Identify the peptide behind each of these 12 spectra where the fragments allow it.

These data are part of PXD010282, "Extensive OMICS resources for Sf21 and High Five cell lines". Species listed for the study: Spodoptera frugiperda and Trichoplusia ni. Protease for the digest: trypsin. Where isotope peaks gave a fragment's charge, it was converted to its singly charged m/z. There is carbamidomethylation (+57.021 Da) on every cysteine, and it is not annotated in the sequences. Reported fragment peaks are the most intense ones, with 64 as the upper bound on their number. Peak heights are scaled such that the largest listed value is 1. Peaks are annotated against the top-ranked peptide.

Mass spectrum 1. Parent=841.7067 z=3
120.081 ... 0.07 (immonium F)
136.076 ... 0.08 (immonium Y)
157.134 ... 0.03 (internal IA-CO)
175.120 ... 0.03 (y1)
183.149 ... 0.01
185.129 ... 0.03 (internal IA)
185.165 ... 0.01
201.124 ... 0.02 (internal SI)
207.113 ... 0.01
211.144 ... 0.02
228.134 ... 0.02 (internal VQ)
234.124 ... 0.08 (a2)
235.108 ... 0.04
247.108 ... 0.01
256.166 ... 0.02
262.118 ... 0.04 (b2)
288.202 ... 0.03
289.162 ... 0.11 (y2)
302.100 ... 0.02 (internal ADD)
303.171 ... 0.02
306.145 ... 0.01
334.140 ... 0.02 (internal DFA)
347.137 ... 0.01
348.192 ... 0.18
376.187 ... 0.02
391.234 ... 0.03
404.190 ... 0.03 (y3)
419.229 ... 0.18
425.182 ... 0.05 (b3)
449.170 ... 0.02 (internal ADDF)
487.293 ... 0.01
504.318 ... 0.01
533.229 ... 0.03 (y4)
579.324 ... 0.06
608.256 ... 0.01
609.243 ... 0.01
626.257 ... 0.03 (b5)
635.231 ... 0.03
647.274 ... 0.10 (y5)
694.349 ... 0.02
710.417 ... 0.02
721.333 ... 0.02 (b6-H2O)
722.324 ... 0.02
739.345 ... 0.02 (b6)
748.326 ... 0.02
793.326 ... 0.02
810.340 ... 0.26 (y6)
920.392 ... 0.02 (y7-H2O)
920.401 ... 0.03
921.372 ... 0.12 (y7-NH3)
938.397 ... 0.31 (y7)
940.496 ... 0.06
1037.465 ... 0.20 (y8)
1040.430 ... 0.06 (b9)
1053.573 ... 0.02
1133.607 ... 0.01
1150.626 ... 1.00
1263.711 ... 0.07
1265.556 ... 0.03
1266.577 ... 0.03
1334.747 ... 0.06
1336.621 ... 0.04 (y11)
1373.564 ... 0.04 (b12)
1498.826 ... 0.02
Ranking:
* NFYNSIADDFADLVQYNEDNR 99%
Mods: none
Formula: C110H155N29O40
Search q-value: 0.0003

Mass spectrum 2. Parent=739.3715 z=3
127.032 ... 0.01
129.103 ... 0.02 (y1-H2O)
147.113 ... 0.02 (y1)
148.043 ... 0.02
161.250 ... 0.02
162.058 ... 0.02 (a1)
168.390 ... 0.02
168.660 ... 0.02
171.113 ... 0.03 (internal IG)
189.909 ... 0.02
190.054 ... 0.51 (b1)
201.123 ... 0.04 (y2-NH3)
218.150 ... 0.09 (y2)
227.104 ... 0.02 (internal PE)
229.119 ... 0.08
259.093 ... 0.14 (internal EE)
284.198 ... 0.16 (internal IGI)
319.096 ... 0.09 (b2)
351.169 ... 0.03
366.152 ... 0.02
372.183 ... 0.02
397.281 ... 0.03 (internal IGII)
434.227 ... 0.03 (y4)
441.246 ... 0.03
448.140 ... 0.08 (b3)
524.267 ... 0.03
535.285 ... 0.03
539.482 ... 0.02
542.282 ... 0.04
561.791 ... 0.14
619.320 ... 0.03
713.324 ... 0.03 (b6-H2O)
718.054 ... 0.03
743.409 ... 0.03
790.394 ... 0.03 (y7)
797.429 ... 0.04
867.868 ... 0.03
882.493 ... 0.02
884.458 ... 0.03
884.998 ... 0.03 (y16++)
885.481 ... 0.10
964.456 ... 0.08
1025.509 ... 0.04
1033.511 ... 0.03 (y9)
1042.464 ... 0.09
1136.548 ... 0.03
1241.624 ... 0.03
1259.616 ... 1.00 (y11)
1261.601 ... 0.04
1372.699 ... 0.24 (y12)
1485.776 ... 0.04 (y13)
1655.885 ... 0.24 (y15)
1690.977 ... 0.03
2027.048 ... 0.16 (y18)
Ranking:
* [Acetyl]-M[Oxidation]EEIGIILPEKDDQITDAK 99%
Mods: acetylation on the N-terminus and oxidation on M1
Formula: C95H158N22O36S
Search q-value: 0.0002
Protein match: 26S proteasome regulatory subunit 6B (LOC113496212, A0A7E5VS51)
Location: 1-19

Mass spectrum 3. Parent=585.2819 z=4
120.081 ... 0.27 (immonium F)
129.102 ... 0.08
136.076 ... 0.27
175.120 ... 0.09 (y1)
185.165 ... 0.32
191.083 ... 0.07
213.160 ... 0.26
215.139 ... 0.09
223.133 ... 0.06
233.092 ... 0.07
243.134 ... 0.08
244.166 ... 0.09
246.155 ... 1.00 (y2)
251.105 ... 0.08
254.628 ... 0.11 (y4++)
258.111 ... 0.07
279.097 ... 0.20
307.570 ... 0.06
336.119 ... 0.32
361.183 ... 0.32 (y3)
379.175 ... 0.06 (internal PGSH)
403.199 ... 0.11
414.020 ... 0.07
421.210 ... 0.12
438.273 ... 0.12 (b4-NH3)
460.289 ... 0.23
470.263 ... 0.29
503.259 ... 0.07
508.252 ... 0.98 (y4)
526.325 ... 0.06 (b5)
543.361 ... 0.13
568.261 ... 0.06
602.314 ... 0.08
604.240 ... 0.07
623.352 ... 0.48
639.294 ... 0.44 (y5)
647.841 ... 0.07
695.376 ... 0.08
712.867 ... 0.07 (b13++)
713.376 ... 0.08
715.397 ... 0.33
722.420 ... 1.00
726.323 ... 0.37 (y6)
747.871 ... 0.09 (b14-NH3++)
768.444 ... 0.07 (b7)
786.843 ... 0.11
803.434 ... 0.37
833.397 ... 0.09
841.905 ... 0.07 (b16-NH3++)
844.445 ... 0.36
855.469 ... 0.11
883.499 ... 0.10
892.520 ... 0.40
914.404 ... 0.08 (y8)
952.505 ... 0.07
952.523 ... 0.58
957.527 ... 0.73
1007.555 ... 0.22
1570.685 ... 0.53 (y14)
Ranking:
* KLVNAQNPGSHFMSTSMFDAR 90%
Mods: none
Formula: C100H156N30O31S2
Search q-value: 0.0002

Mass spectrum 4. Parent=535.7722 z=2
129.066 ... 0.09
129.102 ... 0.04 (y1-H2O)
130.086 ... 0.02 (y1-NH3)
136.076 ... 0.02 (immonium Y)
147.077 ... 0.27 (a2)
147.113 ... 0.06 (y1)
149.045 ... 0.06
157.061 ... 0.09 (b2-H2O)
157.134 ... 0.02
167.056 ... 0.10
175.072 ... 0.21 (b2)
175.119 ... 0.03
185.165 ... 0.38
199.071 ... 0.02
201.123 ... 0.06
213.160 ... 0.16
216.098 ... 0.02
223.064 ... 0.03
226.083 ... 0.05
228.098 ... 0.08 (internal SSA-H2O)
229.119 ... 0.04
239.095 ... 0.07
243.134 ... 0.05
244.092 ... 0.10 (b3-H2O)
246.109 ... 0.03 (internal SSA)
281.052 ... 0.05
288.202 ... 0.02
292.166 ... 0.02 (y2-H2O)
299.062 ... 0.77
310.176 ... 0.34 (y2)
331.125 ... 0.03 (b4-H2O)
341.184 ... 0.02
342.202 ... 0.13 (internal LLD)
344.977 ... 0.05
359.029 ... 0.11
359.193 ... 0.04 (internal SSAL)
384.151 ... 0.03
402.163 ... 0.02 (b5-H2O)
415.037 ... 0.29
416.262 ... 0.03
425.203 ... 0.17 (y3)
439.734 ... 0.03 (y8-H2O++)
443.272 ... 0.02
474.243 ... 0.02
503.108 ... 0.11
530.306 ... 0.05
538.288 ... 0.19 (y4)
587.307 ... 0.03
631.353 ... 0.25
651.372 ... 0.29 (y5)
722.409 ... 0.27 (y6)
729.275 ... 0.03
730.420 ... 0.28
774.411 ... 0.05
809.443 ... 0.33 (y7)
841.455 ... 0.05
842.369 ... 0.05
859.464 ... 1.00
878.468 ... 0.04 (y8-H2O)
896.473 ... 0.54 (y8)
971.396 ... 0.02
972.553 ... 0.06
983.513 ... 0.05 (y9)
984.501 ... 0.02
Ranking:
* SSSSALLDYK 99%
Mods: none
Formula: C46H75N11O18
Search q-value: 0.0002
Protein match: Uncharacterized protein LOC113496920 isoform X1 (LOC113496920, A0A7E5VUV0)
Location: 60-69

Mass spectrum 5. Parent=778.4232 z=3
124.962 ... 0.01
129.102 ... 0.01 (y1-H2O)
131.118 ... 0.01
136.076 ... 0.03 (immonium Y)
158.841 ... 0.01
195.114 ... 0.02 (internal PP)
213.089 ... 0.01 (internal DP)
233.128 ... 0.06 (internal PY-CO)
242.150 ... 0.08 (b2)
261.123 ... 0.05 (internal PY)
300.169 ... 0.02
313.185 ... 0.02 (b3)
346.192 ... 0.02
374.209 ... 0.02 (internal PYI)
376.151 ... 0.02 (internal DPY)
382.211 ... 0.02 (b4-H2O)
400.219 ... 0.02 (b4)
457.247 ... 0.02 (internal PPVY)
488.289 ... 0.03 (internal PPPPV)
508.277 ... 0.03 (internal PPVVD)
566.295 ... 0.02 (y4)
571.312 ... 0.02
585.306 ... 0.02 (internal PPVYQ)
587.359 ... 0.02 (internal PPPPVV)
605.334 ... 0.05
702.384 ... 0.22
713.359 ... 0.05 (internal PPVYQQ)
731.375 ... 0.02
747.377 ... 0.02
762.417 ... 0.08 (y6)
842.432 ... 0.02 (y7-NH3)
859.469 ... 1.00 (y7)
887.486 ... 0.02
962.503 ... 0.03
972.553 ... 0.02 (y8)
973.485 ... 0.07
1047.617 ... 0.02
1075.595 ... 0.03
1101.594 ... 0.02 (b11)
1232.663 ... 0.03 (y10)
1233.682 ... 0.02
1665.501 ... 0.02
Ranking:
* LQASPPPPVVDPYIPPVYQQK 90%
Mods: none
Formula: C111H169N25O30
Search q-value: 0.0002
Protein match: Protein lap4 isoform X1 (LOC113496801, A0A7E5VUW9)
Location: 874-894

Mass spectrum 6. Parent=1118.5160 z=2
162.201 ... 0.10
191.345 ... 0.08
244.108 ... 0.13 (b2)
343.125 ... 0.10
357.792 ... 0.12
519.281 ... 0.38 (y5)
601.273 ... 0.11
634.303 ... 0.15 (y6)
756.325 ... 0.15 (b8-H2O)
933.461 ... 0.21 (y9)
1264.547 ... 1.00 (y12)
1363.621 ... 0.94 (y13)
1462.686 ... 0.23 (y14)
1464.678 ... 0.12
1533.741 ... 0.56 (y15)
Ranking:
* GWDSGTVAVVSEDADIDSAVDK 90%
Mods: none
Formula: C94H146N24O39
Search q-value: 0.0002
Protein match: Uncharacterized protein LOC113505345 (LOC113505345, A0A7E5WU39)
Location: 193-214

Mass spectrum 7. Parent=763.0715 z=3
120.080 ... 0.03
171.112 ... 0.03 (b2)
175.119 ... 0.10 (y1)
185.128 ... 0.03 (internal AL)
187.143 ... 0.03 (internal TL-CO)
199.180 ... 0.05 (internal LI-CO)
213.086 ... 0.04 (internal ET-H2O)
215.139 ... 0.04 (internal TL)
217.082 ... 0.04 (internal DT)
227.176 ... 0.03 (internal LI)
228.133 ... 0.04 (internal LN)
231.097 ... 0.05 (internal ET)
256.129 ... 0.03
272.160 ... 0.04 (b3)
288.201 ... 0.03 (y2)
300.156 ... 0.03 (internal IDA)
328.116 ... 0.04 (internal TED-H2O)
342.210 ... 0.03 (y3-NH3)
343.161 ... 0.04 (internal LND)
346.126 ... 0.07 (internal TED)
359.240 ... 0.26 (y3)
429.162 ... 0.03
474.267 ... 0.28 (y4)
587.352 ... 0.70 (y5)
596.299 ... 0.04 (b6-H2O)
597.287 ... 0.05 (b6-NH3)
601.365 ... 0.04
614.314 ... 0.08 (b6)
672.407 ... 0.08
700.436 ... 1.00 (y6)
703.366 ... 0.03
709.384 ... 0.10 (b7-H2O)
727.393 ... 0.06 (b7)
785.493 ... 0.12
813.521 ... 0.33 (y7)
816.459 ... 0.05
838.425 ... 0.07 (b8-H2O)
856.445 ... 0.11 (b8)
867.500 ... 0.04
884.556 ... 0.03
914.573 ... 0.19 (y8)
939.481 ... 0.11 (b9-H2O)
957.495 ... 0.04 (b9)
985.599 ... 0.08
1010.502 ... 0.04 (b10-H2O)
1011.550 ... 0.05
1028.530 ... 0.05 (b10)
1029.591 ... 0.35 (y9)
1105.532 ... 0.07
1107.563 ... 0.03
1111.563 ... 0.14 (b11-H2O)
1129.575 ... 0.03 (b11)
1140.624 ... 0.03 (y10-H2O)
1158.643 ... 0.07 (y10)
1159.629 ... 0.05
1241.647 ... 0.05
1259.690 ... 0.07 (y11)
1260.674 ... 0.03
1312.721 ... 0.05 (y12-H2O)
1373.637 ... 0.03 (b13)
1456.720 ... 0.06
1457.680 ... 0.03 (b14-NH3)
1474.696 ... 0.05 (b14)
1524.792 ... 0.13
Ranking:
* IGTLNDIETATEDTLIIDALR 99%
Mods: none
Formula: C98H167N25O37
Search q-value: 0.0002
Protein match: Uncharacterized protein LOC113496173 isoform X1 (LOC113496173, A0A7E5VRZ5)
Location: 776-796

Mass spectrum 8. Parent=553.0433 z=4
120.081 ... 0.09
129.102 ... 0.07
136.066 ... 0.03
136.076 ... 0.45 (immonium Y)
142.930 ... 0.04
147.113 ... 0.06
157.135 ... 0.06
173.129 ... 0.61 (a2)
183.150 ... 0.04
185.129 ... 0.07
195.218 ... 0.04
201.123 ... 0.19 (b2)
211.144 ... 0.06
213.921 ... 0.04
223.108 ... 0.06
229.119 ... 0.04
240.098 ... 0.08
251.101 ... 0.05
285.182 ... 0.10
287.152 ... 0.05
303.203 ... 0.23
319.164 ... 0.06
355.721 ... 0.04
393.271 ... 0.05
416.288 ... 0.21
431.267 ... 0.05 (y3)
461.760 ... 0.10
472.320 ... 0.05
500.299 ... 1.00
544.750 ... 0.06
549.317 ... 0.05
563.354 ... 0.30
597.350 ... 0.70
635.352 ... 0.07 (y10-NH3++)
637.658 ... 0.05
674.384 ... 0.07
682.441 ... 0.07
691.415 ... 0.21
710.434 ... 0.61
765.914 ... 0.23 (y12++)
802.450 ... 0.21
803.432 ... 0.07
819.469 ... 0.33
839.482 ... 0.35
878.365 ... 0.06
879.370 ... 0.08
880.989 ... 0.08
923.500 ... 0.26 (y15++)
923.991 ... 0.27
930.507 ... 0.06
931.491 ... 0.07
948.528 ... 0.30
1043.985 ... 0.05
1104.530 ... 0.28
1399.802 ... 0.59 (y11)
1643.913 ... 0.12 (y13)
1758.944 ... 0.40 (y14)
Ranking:
* SLYSDLMIQDKEELIQKR 90%
Mods: none
Formula: C96H161N25O32S
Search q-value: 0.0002
Protein match: Alpha-2-macroglobulin receptor-associated protein (LOC113496681, A0A7E5VTW7)
Location: 68-85

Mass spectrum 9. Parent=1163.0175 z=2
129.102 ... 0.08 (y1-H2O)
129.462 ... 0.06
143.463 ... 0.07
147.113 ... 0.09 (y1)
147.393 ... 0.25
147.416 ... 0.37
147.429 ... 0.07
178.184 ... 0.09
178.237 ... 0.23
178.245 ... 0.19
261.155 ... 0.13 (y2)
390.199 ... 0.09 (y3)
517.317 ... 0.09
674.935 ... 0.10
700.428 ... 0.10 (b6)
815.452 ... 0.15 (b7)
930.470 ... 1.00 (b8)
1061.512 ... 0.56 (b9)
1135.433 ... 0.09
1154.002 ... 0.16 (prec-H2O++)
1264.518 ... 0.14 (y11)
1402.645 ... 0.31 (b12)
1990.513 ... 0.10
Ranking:
* RVMSLLDDMPEDTSETDENK 90%
Mods: none
Formula: C93H153N25O40S2
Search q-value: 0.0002
Protein match: peptidylprolyl isomerase (LOC113493388, A0A7E5VFS7)
Location: 286-305

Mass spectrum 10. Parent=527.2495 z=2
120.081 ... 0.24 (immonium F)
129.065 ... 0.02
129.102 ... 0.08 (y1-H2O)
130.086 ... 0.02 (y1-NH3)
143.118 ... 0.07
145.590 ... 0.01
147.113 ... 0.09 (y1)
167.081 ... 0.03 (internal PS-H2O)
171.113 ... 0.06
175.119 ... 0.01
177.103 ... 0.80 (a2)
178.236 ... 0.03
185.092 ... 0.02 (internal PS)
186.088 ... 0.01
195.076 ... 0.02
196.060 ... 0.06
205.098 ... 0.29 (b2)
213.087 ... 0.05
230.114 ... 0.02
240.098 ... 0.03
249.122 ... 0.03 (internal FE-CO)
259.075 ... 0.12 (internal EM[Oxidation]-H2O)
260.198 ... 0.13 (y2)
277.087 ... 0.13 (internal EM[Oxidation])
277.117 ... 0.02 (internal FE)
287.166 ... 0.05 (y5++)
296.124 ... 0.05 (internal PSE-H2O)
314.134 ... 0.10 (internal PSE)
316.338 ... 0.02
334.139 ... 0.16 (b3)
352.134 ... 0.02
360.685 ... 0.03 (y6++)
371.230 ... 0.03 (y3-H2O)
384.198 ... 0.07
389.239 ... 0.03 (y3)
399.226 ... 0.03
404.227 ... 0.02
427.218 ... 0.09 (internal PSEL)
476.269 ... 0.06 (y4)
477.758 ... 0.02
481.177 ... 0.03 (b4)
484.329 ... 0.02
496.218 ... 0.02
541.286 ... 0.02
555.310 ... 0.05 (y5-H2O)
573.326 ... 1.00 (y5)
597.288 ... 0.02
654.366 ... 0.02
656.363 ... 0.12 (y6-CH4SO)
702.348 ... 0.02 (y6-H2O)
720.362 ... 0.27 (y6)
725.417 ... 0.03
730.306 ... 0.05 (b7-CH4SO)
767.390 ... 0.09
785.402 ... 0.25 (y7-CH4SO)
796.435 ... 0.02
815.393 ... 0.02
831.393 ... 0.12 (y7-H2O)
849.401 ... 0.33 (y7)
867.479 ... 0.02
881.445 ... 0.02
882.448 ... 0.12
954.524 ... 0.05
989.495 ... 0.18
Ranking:
* GFEM[Oxidation]PSELK 99%
Mods: oxidation on M4
Formula: C46H72N10O16S
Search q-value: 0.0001

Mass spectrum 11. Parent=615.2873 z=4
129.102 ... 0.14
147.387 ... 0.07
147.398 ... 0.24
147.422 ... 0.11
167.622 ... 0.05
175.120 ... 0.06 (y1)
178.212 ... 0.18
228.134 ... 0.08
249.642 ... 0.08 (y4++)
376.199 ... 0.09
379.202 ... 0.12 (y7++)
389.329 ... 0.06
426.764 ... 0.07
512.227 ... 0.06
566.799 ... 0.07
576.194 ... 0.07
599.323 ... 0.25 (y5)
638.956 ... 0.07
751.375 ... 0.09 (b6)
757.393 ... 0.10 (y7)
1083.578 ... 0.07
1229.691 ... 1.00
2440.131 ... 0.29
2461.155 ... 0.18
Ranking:
* KENLEHLGGM[Oxidation]SEASSDGTTHSVR 60%

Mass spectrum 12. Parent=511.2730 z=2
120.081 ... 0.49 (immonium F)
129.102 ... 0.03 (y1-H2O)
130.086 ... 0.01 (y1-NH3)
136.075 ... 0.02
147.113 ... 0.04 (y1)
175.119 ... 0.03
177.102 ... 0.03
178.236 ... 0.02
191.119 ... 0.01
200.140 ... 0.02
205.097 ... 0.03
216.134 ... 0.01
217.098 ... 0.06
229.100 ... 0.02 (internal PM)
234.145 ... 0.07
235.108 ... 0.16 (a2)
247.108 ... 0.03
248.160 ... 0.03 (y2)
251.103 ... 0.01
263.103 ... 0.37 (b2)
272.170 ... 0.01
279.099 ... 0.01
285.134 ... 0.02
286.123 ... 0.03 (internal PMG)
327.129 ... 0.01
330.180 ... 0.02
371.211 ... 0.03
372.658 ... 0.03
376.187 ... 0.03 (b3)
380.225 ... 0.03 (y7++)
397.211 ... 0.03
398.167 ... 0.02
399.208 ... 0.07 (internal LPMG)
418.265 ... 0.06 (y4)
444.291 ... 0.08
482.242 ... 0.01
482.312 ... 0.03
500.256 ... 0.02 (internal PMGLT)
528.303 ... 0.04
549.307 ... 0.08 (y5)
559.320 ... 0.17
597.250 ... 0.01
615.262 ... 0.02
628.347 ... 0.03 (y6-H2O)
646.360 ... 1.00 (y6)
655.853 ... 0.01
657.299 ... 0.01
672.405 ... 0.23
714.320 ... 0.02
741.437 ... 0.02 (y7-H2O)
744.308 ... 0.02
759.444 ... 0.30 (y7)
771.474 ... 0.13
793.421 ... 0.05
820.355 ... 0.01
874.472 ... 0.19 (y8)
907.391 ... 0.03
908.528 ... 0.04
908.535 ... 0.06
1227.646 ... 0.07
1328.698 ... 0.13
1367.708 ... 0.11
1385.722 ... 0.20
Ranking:
* FDLPMGLTK 99%
Mods: none
Formula: C47H76N10O13S
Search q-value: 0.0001
Protein match: peptidylprolyl isomerase (LOC113509019, A0A7E5X637)
Location: 420-428